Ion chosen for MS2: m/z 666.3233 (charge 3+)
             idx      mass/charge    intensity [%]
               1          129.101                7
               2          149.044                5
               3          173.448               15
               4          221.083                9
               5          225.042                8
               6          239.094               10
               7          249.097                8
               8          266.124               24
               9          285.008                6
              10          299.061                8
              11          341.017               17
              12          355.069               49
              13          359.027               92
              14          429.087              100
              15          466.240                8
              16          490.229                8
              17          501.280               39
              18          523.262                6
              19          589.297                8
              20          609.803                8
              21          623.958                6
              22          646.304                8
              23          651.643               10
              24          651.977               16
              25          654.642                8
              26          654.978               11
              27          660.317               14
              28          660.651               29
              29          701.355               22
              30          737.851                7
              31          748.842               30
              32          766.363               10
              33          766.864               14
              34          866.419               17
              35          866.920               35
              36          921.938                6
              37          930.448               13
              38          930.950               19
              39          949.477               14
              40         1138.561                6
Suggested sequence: HQTVPQNTGGKNPDPWAK with a sodium ion in place of a proton (+21.982 Da); the site is not settled, 40%
Observed mass: 1995.948 Da
Peak assignments: 129.101 -> y1-H2O; 249.097 -> b2-NH3; 266.124 -> b2; 466.240 -> b4; 501.280 -> y4; 660.317 -> parent-H2O^3; 660.651 -> parent-NH3^3; 748.842 -> b14^2; 766.363 -> y14^2; 766.864 -> y14^2 13C; 866.419 -> y16^2; 866.920 -> y16^2 13C; 921.938 -> y17-NH3^2; 930.448 -> y17^2; 930.950 -> y17^2 13C

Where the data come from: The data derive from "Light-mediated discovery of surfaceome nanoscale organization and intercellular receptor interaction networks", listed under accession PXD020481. Conditions of this sample: organism: Homo sapiens; material: purified holo-transferrin coupled to thiorhodamine singlet oxygen generator; biocytin-hydrazide: none; method: nanoLC reversed phase C18, Orbitrap Fusion Lumos, data-dependent acquisition. Protease: trypsin. MS2 fragmentation method: HCD.